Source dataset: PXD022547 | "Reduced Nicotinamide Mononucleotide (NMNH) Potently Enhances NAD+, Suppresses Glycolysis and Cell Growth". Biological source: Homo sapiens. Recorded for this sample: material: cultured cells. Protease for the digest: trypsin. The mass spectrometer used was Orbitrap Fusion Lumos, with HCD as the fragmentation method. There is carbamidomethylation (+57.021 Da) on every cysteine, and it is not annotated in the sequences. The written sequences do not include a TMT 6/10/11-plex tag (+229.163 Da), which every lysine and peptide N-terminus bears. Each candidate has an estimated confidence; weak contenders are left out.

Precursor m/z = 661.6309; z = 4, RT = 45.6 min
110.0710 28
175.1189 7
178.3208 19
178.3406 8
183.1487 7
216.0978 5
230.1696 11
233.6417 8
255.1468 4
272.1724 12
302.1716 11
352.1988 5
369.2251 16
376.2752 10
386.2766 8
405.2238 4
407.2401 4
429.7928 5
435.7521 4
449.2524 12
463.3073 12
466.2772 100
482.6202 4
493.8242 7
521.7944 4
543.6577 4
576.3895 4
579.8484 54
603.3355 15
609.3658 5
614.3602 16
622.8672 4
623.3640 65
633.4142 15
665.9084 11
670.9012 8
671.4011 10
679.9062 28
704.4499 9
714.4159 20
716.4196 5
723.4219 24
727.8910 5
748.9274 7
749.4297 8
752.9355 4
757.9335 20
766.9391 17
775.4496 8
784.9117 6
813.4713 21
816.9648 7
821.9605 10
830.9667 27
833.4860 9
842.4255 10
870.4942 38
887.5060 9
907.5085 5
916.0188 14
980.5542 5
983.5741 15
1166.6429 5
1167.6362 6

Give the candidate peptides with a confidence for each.
KLASQGDSISSQLGPIHPPPR, 99%

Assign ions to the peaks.
110.0710 [immonium H]; 175.1189 [y1]; 216.0978 [SQ internal]; 230.1696 [tag ion]; 233.6417 [y4 2+]; 255.1468 [y2-NH3]; 272.1724 [y2]; 302.1716 [y5 2+]; 352.1988 [y3-NH3]; 369.2251 [y3]; 386.2766 [b3 2+]; 405.2238 [GPIH internal]; 407.2401 [y7 2+]; 429.7928 [b4 2+]; 435.7521 [y8 2+]; 449.2524 [y4-NH3]; 466.2772 [y4]; 493.8242 [b5 2+]; 579.8484 [b7 2+]; 603.3355 [y5]; 614.3602 [b8-H2O 2+]; 623.3640 [b8 2+]; 670.9012 [b9-H2O 2+]; 671.4011 [b9-H2O 2+ M+1]; 679.9062 [b9 2+]; 714.4159 [b10-H2O 2+]; 716.4196 [y6]; 723.4219 [b10 2+]; 757.9335 [b11-H2O 2+]; 766.9391 [b11 2+]; 813.4713 [y7]; 821.9605 [b12-H2O 2+]; 830.9667 [b12 2+]; 870.4942 [y8]; 887.5060 [b13 2+]; 907.5085 [b14-NH3 2+]; 916.0188 [b14 2+]; 983.5741 [y9]

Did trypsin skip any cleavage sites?
The enzyme failed to cut after K1, giving a count of 1.

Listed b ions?
b3, b4, b5, b7, b8, b9, b10, b11, b12, b13 and b14.